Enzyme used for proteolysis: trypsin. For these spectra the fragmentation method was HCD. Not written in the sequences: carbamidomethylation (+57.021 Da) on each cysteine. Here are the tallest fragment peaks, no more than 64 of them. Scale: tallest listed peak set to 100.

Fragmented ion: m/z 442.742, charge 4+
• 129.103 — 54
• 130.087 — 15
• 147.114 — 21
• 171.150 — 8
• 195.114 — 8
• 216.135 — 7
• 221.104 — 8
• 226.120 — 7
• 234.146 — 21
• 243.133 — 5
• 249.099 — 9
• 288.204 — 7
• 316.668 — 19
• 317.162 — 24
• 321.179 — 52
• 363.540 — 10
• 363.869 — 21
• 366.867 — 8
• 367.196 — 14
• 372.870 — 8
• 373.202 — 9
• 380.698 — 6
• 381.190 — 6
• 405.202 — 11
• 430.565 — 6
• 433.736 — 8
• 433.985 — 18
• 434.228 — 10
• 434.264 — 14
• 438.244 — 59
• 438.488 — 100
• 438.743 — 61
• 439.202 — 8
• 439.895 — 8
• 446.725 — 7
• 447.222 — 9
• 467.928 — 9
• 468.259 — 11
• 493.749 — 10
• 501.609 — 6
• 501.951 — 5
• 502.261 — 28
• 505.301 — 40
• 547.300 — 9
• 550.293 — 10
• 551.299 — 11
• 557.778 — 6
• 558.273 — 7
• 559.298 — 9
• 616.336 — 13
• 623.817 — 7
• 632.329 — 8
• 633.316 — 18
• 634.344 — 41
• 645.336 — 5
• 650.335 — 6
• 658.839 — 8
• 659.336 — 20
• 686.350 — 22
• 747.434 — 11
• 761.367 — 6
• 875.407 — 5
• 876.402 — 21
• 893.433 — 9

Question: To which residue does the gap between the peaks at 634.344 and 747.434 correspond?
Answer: A difference of 113.090 is observed; it matches leucine or isoleucine (L/I), residue mass 113.084.

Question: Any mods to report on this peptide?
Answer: No reportable modification.

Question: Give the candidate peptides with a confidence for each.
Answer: QHRLDQDKIEALSSK (prob. 0.99)

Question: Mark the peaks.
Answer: y1-H2O+ at 129.10, y1-NH3+ at 130.09, y1+ at 147.11, y2-H2O+ at 216.14, y2+ at 234.15, internal IE at 243.13, b2-NH3+ at 249.10, b5-H2O++ at 316.67, b5-NH3++ at 317.16, y3+ at 321.18, b6-H2O++ at 380.70, b6-NH3++ at 381.19, b3-NH3+ at 405.20, y4+ at 434.26, precursor-NH3++++ at 438.49, precursor-NH3++++ isotope at 438.74, b7++ at 447.22, y13+++ at 501.61, b8-H2O++ at 502.26, y5+ at 505.30, y14+++ at 547.30, y10-NH3++ at 551.30, b9-NH3++ at 559.30, y6-H2O+ at 616.34, b10-NH3++ at 623.82, b10++ at 632.33, b5-NH3+ at 633.32, y6+ at 634.34, b5+ at 650.34, b11-H2O++ at 658.84, b11-NH3++ at 659.34, y7+ at 747.43, b6-NH3+ at 761.37, b7-NH3+ at 876.40, b7+ at 893.43

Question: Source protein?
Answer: TNF receptor-associated factor 2 (TRAF2, Q12933), residues 306 to 320.

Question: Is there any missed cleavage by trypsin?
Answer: 2, C-terminal to R3 and K8.

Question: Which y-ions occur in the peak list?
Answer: y1, y2, y3, y4, y5, y6, y7, y13 and y14.

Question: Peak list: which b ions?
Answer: b5, b7 and b10.